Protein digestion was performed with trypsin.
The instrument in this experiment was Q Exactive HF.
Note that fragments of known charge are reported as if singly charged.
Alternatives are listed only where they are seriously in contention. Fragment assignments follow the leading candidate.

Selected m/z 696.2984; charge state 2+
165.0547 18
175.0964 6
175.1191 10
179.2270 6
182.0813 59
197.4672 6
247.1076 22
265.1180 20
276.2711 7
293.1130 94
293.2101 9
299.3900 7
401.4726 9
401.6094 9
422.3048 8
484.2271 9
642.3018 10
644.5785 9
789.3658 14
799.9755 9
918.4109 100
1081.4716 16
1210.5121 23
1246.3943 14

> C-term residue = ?
Y = tyrosine.

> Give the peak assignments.
| m/z | ion |
|---|---|
| 182.0813 | y1 |
| 293.1130 | y2-H2O |
| 484.2271 | b4 |
| 642.3018 | b6 |
| 789.3658 | b7 |
| 918.4109 | b8 |
| 1081.4716 | b9 |
| 1210.5121 | b10 |

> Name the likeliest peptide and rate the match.
FAQHGTFEYEY
ID confidence: 99%